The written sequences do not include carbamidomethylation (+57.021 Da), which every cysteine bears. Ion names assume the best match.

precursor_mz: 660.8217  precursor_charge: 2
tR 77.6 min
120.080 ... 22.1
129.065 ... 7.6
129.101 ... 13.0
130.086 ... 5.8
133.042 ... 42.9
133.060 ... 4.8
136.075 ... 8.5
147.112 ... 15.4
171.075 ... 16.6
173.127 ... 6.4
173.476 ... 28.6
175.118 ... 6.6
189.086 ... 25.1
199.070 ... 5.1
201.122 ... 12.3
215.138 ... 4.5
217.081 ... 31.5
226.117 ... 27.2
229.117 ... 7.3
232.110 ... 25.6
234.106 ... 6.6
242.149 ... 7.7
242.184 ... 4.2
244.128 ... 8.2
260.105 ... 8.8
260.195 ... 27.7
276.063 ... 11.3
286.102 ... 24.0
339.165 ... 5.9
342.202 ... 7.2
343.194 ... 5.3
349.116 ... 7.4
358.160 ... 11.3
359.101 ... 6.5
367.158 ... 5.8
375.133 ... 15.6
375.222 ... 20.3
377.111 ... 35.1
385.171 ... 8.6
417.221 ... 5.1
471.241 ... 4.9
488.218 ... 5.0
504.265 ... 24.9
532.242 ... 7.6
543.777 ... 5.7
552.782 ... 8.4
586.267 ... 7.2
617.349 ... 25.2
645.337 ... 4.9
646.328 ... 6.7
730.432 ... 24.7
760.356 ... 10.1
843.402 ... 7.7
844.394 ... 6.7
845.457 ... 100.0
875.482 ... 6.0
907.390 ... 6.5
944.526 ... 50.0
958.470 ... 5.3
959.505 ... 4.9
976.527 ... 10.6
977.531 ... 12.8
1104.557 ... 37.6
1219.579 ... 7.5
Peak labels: 147.112 (y1) | 260.195 (y2) | 375.222 (y3) | 504.265 (y4) | 617.349 (y5) | 730.432 (y6) | 845.457 (y7) | 944.526 (y8) | 1104.557 (y9) | 552.782 (y9++) | 1219.579 (y10) | 217.081 (b2) | 377.111 (b3) | 129.101 (y1-H2O) | 130.086 (y1-NH3) | 242.184 (y2-H2O) | 543.777 (y9-H2O++) | 199.070 (b2-H2O) | 359.101 (b3-H2O) | 189.086 (a2) | 349.116 (a3) | 201.122 (int DL-CO) | 229.117 (int DL) | 232.110 (int CV-CO) | 260.105 (int CV) | 276.063 (int DC) | 342.202 (int DLL) | 358.160 (int LED) | 375.133 (int DCV) | 471.241 (int DLLE) | 488.218 (int CVDL) | 133.042 (imm. C(cam))
Candidates:
1. TDCVDLLEDLK (99%)
Modified residues: only the fixed ones
Explained intensity: 67%
Bond coverage: 10 of 10
Precursor neutral mass: 1319.629 Da
Order not fixed by the main ion series: none

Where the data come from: The sample was sourced from Labeo rohita. Sample conditions: material: intestine tissue; treatment: vehicle (PBS injection); time: 48 hours post infection. The proteins were cleaved with trypsin. Fragmentation was carried out by HCD, with Orbitrap Fusion as the instrument.